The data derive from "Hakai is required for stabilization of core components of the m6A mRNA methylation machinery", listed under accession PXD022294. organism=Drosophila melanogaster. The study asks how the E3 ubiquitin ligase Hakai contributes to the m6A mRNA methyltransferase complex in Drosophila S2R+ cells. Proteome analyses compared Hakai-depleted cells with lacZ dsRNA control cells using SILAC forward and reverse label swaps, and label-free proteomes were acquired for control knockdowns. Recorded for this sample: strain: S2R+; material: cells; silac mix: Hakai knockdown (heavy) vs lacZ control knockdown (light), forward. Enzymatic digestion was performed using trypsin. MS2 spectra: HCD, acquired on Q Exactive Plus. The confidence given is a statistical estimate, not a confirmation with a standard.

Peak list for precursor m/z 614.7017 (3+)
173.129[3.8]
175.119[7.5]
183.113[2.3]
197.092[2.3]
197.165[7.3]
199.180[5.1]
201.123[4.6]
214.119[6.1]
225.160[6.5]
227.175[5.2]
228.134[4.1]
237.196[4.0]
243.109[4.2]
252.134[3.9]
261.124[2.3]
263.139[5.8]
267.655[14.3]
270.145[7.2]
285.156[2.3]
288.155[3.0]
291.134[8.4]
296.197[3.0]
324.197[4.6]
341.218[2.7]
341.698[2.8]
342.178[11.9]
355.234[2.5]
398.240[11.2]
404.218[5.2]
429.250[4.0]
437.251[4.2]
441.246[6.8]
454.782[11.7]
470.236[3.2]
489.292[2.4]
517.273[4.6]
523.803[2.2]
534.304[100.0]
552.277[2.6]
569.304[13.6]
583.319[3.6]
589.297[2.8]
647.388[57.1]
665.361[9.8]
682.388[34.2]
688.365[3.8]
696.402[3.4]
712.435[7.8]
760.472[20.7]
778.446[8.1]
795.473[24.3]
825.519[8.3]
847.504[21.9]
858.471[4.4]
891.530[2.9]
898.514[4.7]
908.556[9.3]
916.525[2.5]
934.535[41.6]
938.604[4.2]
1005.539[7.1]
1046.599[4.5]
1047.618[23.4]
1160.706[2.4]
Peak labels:
m/z 175.119: y1 +R
m/z 437.251: y3 +YV
m/z 534.304: y4 +P
m/z 267.655: y4++
m/z 647.388: y5 +L
m/z 324.197: y5++
m/z 760.472: y6 +I
m/z 847.504: y7 +S
m/z 934.535: y8 +S
m/z 1047.618: y9 +L
m/z 1160.706: y10 +I
m/z 214.119: b2 +VN
m/z 342.178: b3 +Q
m/z 441.246: b4 +V
m/z 569.304: b5 +Q
m/z 682.388: b6 +I
m/z 795.473: b7 +I
m/z 908.556: b8 +L
m/z 517.273: y4-NH3
m/z 916.525: y8-H2O
m/z 197.092: b2-NH3
m/z 552.277: b5-NH3
m/z 665.361: b6-NH3
m/z 778.446: b7-NH3
m/z 891.530: b8-NH3
m/z 173.129: internal LS-CO
m/z 183.113: internal LS-H2O
m/z 199.180: internal II-CO
m/z 201.123: internal LS
m/z 227.175: internal II
m/z 228.134: internal QV
m/z 243.109: internal NQ
m/z 261.124: internal PY
m/z 263.139: internal YV
m/z 270.145: internal LSS-H2O
m/z 288.155: internal LSS
m/z 341.218: internal VQI
m/z 355.234: internal QII
m/z 470.236: internal NQVQ
Assignment: VNQVQIILSSILPYVR
Confidence in the match: 99%
Chemical formula: C85H144N22O23 | Theoretical neutral mass: 1841.0775 Da | Intensity explained: 79% | Observed mass: 1841.083 Da